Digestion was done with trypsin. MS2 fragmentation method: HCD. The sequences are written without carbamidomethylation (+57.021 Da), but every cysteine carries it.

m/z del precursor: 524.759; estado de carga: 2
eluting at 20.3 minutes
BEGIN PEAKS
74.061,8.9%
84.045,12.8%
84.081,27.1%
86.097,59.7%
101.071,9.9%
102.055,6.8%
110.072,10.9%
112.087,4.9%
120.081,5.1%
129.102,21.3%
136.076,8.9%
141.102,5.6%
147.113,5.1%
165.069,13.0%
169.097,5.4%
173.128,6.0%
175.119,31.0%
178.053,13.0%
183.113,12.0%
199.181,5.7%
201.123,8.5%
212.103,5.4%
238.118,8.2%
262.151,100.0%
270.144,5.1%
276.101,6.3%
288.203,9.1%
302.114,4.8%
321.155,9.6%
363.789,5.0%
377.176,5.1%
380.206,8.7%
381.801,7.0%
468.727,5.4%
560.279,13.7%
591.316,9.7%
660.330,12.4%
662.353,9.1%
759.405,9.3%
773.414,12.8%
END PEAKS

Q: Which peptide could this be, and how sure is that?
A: M[Oxidation]QLNEELR
Confidence in the match: secure

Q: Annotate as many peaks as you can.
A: 86.097 imm(L/I) | 175.119 y1 | 773.414 y6 | 84.045 imm(E-H2O) | 660.330 y5 | 101.071 imm(Q) | 288.203 y2 | 102.055 imm(E) | 276.101 b2 | 212.103 b2-CH4SO | 112.087 imm(R-NH3)

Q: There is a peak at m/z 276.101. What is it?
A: The peak at m/z 276.101 comes from b2, that is, the first 2 residues (MQ), charge 1+.

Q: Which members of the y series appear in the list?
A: y1, y2, y5 and y6.

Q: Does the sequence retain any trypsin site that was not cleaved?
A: None.

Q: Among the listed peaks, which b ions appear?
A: b2.